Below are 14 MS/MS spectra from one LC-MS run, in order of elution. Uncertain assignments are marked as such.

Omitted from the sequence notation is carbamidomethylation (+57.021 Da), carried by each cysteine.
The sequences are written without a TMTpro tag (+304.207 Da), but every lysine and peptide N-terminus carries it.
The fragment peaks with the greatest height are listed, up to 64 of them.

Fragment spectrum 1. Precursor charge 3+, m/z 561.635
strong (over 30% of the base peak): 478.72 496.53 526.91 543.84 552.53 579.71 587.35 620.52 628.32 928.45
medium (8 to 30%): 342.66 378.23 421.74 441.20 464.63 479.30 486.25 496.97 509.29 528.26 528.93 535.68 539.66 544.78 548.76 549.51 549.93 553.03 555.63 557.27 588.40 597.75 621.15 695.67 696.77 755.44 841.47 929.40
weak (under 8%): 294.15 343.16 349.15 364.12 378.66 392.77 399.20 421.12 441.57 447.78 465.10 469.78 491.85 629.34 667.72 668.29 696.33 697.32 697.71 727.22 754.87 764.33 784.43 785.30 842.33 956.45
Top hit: no peptide assigned

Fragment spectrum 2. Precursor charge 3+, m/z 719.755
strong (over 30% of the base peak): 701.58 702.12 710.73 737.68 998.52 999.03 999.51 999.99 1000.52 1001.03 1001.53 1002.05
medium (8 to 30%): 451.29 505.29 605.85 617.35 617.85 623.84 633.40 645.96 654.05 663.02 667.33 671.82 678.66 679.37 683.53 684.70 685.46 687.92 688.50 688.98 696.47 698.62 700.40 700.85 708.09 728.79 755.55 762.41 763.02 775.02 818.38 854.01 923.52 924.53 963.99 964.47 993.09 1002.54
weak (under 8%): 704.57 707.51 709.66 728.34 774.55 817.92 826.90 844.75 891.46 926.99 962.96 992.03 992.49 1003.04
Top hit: none found

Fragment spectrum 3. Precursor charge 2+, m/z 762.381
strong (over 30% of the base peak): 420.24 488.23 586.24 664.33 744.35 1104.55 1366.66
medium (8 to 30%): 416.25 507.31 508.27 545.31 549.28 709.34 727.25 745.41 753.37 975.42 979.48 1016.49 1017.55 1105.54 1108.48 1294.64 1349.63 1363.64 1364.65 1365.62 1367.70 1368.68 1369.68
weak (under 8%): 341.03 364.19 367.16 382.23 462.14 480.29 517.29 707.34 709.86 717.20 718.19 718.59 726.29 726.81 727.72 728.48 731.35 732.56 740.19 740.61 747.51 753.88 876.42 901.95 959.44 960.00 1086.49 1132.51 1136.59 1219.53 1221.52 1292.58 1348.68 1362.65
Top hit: not identified

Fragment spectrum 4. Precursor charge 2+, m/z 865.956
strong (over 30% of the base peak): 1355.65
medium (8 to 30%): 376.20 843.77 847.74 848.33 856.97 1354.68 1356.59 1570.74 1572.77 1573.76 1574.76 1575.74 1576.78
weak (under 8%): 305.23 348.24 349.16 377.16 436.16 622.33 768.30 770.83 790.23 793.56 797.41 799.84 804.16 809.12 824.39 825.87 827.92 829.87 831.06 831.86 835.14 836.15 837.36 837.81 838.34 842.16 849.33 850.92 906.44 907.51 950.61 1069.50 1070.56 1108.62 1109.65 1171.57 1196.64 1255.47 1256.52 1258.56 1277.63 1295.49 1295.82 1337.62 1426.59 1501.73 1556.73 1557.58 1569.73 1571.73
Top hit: not identified

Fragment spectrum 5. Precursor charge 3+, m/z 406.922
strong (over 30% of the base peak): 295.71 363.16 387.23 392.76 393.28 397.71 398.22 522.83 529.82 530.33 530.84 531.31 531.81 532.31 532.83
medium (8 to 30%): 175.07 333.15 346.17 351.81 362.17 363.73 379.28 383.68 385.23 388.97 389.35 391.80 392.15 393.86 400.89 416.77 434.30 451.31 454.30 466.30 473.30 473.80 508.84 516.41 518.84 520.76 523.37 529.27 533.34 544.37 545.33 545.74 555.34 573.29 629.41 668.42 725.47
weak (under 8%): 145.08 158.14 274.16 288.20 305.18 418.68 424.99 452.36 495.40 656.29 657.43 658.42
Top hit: ERLELVR (90%)
Modifications: only the fixed ones | Calculated monoisotopic mass: 1217.7417 Da | Matched intensity: 24% | Bond coverage: 6 of 6 | Organism: Streptomyces formicae
Peak identities:
158.14  y1-NH3
175.07  y1
274.16  y2
295.71  b2++
387.23  y3
393.28  y6++
416.77  b4++
434.30  b1
473.30  b5++
516.41  y4
522.83  b6++
573.29  b2-NH3
629.41  y5

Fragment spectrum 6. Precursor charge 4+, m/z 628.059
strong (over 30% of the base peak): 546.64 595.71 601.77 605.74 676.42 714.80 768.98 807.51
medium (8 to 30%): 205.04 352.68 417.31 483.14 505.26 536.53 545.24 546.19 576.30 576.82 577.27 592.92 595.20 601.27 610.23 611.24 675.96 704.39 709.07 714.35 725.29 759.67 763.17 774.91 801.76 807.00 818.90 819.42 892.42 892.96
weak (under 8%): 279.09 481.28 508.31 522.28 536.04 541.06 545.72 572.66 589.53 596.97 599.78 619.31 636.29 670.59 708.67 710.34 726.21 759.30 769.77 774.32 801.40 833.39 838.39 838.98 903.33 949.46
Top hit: unassigned

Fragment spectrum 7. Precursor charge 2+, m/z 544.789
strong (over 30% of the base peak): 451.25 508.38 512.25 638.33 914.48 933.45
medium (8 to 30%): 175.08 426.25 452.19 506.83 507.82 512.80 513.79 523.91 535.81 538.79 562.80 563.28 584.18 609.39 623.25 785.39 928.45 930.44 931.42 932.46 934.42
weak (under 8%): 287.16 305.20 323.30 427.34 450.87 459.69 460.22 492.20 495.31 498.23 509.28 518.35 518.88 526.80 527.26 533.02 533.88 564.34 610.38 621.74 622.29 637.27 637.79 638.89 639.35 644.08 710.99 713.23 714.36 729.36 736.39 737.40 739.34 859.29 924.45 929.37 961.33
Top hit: not identified

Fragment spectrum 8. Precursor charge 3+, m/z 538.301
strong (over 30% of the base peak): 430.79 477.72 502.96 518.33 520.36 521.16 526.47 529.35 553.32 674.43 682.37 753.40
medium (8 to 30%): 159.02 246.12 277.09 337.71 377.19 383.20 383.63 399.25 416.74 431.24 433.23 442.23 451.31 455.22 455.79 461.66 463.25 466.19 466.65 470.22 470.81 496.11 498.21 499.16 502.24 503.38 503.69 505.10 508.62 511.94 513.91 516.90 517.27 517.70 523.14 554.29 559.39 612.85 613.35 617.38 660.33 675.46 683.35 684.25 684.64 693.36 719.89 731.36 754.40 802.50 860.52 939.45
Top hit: none found

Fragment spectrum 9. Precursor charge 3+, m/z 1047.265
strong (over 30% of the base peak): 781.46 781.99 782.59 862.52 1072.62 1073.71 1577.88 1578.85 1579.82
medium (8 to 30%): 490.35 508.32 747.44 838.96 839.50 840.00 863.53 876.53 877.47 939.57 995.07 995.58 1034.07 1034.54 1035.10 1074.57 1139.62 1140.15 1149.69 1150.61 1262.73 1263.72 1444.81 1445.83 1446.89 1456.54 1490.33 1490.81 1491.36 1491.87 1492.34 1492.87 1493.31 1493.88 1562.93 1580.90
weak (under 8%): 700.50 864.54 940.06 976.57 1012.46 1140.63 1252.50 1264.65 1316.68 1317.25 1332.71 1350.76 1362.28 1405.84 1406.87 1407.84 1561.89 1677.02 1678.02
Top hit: no peptide assigned

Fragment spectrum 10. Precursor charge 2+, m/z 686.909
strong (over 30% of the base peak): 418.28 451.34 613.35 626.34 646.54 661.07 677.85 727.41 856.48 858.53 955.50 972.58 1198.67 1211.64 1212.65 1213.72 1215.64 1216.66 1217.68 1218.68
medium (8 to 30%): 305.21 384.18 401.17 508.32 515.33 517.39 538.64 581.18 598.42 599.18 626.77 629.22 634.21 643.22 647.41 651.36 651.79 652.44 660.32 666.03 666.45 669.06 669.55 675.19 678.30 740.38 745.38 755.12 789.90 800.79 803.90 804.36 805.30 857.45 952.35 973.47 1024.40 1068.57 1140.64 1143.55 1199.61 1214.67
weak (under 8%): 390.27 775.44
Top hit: LVEVLNPER (95%)
Modifications: only the fixed ones | Calculated monoisotopic mass: 1371.8047 Da | Matched intensity: 36% | Bond coverage: 7 of 8
Peak identities:
384.18  y3-NH3
390.27  a1
401.17  y3
418.28  b1
515.33  y4
517.39  b2
646.54  b3
647.41  b3 isotope
677.85  p-H2O++
727.41  y6
745.38  b4
856.48  y7
857.45  y7 isotope
858.53  b5
955.50  y8
972.58  b6
973.47  b6 isotope
1198.67  b8
1199.61  b8 isotope

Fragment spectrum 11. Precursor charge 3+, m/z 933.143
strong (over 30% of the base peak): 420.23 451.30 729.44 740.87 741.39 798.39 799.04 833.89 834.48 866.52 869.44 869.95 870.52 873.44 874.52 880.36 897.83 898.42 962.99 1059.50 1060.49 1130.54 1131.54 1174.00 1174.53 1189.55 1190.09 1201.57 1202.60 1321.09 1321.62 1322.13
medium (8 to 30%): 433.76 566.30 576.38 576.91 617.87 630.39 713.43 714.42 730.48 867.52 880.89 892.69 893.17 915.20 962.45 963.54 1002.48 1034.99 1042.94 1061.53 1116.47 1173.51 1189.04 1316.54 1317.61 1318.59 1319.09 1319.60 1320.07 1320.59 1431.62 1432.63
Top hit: not identified

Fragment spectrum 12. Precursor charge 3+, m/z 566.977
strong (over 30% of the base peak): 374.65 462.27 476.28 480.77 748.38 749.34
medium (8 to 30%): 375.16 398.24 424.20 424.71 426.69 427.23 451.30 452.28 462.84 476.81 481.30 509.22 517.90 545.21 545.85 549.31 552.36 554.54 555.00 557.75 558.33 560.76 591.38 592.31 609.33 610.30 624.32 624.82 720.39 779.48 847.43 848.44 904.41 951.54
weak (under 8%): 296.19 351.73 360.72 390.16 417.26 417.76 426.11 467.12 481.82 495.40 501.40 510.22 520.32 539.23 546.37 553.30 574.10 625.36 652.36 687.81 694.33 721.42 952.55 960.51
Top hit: SYPPDPADTK (80%)
Peak identities:
451.30  y1
481.30  b6++
552.36  y2
553.30  y2 isotope
624.32  a3
624.82  b9++
652.36  b3
720.39  y4-H2O
721.42  y4-H2O isotope

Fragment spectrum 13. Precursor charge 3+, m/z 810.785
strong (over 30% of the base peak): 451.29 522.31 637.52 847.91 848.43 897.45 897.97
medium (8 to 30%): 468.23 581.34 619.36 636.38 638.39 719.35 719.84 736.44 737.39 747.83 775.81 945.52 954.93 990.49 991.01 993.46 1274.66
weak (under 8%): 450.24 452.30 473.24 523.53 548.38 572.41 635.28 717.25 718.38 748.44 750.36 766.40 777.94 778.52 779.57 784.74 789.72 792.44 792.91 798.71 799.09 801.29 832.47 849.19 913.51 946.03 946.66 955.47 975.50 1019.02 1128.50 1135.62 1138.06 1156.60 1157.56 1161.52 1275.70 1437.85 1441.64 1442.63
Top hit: none found

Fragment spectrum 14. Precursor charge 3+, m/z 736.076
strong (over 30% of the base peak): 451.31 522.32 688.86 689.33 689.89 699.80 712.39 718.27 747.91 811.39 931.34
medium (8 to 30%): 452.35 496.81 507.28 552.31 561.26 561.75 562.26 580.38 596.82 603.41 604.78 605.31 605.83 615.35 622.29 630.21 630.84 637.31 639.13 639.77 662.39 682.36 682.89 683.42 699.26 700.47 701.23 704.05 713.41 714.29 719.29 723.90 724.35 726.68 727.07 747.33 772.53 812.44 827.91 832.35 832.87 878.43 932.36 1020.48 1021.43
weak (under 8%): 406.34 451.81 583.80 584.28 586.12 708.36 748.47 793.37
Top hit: unassigned

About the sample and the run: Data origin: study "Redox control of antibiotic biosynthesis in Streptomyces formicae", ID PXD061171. The origin of the sample is Streptomyces formicae. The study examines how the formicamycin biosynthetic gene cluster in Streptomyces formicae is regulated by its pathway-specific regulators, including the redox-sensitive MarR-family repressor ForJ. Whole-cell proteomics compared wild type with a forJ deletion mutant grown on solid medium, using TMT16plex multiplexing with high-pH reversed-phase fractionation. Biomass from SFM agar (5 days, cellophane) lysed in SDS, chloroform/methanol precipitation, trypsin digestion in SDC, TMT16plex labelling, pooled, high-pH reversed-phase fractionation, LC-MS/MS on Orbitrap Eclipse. Experimental condition: material: whole-cell biomass; medium: SFM agar; time: 5 days growth. Proteolytic enzyme: trypsin. Recorded with CID fragmentation (instrument: Orbitrap Eclipse). Fragment tolerance: 0.5 m/z.